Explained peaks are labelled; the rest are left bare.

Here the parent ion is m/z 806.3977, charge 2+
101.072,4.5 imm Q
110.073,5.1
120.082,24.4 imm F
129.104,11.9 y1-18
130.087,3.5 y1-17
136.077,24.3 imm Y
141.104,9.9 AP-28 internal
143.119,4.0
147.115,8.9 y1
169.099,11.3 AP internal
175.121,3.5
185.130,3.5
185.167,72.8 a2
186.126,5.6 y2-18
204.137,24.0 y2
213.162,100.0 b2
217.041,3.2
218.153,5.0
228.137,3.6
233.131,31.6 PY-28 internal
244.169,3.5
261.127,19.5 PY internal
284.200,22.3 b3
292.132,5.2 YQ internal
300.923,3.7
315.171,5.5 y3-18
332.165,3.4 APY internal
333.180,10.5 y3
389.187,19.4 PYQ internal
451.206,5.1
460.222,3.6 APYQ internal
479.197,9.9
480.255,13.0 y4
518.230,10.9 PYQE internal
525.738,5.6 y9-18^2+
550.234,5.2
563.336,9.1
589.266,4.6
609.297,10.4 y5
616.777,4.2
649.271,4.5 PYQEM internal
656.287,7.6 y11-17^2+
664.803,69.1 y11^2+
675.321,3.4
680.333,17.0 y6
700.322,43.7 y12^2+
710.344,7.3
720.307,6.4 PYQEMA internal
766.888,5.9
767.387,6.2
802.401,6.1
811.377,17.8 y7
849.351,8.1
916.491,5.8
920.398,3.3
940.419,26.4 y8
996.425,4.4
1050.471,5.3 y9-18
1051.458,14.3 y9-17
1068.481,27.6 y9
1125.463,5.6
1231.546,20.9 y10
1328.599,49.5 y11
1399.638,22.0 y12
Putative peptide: IVAPYQEMAEFEGK [99%]
Bonds covered: 12 of 13
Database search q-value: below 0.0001
Measured neutral mass: 1610.781 Da
Order taken from the database: I1-V2

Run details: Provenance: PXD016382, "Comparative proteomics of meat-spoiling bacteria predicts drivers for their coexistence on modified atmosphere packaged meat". The sample: material: bacterial cells; medium: meat simulation medium; time: exponential growth phase. Digestion: trypsin. Recorded with HCD fragmentation (instrument: Q Exactive HF-X).